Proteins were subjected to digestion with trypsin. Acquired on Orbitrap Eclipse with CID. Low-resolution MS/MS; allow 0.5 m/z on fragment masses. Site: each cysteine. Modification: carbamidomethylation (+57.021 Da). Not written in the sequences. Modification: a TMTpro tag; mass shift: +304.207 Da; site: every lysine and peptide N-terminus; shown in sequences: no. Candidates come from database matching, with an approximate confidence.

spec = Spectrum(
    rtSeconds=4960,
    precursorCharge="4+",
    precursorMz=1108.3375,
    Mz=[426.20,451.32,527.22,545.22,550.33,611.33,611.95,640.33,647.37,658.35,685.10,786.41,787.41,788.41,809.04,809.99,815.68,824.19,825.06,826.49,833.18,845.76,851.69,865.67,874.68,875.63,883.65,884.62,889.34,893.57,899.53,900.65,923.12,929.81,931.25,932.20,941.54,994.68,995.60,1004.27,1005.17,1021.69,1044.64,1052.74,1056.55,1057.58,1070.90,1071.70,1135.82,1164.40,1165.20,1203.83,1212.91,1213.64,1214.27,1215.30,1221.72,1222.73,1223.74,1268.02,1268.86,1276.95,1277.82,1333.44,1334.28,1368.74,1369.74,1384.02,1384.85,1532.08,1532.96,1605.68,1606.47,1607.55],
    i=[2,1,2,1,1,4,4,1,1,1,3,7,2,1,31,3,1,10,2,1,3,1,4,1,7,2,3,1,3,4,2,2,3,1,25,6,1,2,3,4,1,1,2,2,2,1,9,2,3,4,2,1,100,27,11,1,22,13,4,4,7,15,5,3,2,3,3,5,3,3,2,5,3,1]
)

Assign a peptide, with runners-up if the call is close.
TLQM(ox)VTNLPCSVTLQPGPEDAGKPCGIDFEVK 99%

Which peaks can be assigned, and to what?
y9++: 685.10
y17+++: 809.04
y18+++: 851.69
y19+++: 889.34
b5: 893.57
b14-H2O++: 931.25
b6: 994.68
y24+++: 1070.90
y15++: 1135.82
y16++: 1164.40
y17++: 1212.91
b8: 1221.72
b8 isotope: 1222.73
y18++: 1276.95
y19++: 1333.44
y9: 1368.74
y9 isotope: 1369.74
y20++: 1384.02
b23++: 1532.08
y24++: 1605.68